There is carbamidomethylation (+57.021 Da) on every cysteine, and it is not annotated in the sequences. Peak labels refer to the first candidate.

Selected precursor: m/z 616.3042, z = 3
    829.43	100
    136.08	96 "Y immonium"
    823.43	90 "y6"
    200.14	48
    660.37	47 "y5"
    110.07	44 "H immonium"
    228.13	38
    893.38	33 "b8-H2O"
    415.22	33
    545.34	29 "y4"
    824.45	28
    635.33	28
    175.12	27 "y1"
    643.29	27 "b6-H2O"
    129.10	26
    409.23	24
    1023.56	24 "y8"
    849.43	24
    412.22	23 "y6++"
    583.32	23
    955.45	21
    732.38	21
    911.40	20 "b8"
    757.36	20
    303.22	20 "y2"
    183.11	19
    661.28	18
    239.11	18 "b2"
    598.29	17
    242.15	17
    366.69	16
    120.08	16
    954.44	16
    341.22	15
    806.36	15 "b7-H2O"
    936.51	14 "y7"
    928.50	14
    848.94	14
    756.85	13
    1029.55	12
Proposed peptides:
- HTYTASYSIYDLEKR | near certain, 99%
Calculated monoisotopic mass: 1845.8897 Da
Error: +0.6 ppm
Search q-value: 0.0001
Protein: Acta1 protein (dpp4, B5DDZ4)
Location: 121-135
Neutral mass: 1845.891 Da
Order not fixed by the main ion series: H1-T2, Y3-Y7, L12-E13
Further peaks fit a co-eluting peptide: NLLQNPSPYGVNHTVPPPEPHR/4 at m/z 616.57, with 228.13: b2, 341.22: b3, 409.23: y3, 583.32: b5, 635.33: y5, 732.38: y6, 829.43: y7, 928.50: y8, 1029.55: y9

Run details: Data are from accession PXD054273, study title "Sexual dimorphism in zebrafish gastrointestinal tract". Organism(s): Danio rerio. Conditions of this sample: material: gastrointestinal tract. Peptides were generated by digestion with trypsin. Mass spectrometer: Q Exactive HF. Fragmentation method: HCD.